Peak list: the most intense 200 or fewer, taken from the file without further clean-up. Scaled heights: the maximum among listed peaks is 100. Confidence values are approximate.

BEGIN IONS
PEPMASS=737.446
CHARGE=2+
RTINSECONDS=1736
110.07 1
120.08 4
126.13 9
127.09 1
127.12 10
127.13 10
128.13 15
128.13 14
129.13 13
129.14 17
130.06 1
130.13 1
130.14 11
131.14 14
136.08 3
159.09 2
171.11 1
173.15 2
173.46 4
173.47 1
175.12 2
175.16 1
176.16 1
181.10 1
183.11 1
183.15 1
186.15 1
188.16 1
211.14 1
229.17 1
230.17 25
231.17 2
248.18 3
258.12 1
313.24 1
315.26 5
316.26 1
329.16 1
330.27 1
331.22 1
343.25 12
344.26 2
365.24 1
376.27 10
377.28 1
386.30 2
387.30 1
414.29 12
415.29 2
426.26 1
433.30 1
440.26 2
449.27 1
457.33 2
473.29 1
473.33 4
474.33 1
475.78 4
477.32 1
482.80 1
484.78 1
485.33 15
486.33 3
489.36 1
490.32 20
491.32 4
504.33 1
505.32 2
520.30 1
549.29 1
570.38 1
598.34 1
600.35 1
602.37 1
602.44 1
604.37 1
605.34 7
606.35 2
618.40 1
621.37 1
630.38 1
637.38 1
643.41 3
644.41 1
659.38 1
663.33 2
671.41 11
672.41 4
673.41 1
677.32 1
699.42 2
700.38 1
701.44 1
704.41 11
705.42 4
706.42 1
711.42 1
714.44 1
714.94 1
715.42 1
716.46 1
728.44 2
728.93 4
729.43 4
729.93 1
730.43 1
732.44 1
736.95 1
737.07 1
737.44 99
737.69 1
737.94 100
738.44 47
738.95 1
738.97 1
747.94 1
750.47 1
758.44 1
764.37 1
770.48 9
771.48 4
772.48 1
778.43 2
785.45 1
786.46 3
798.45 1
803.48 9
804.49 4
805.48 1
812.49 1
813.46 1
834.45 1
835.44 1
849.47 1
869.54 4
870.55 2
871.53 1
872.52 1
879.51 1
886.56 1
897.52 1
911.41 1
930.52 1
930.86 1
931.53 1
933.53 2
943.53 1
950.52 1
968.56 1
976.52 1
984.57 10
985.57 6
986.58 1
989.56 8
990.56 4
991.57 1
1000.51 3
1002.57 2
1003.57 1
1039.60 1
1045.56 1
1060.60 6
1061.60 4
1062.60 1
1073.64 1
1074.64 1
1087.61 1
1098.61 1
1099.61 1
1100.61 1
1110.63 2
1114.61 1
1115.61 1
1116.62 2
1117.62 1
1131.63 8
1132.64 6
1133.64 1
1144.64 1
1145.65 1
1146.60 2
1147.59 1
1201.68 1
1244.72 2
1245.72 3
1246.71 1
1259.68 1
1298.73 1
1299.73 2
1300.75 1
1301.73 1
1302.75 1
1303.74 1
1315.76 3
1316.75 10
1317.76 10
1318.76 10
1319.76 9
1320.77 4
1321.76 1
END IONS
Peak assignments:
  376.27 y1 +K[TMT6plex]
  490.32 y2 +N
  605.34 y3 +D
  704.41 y4 +V
  803.48 y5 +V
  989.56 y6 +W
  1060.60 y7 +A
  1131.63 y8 +A
  343.25 b1 +[TMT6plex]-L
  414.29 b2 +A
  485.33 b3 +A
  671.41 b4 +W
  770.48 b5 +V
  869.54 b6 +V
  984.57 b7 +D
  1098.61 b8 +N
  473.29 y2-NH3
  786.46 y5-NH3
  1114.61 y8-NH3
  315.26 a1
  386.30 a2
  457.33 a3
  643.41 a4
  728.44 precursor-H2O^2
  728.93 precursor-NH3^2
  737.44 precursor^2
  258.12 AW internal
  329.16 AAW internal
  159.09 imm. W
  230.17 intact tag
  126.13 reporter
  127.12 reporter
  127.13 reporter
  128.13 reporter
  128.13 reporter
  129.13 reporter
  129.14 reporter
  130.13 reporter
  130.14 reporter
  131.14 reporter
  231.17 intact tag isotope
  316.26 a1 isotope
  344.26 b1 isotope
  377.28 y1 isotope
  387.30 a2 isotope
  415.29 b2 isotope
  486.33 b3 isotope
  491.32 y2 isotope
  606.35 y3 isotope
  644.41 a4 isotope
  672.41 b4 isotope
  673.41 b4 2nd isotope
  705.42 y4 isotope
  706.42 y4 2nd isotope
  729.43 precursor-NH3^2 isotope
  729.93 precursor-NH3^2 2nd isotope
  730.43 precursor-NH3^2 3rd isotope
  737.94 precursor^2 isotope
  738.44 precursor^2 2nd isotope
  738.95 precursor^2 3rd isotope
  771.48 b5 isotope
  772.48 b5 2nd isotope
  804.49 y5 isotope
  805.48 y5 2nd isotope
  870.55 b6 isotope
  985.57 b7 isotope
  986.58 b7 2nd isotope
  990.56 y6 isotope
  991.57 y6 2nd isotope
  1061.60 y7 isotope
  1062.60 y7 2nd isotope
  1115.61 y8-NH3 isotope
  1132.64 y8 isotope
  1133.64 y8 2nd isotope
Hits:
#1 [TMT6plex]-LAAWVVDNK[TMT6plex] | 0.99
PTMs: a TMT 6/10/11-plex tag on the N-terminus and a TMT 6/10/11-plex tag on K9
Calculated monoisotopic mass: 1472.8757 Da
Explained intensity: 78%
Taxon: Chaetomium thermophilum
Precursor neutral mass: 1472.877 Da

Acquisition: The sample is from Thermochaetoides thermophila. Sample conditions: strain: CGMCC 3.17990; material: mycelium; medium: CCM medium; time: 3 days growth; temperature: 30, 50 and 55 °C mixed in one TMT set; fraction: 17. The digest was prepared with trypsin. Acquisition: HCD on Q Exactive Plus.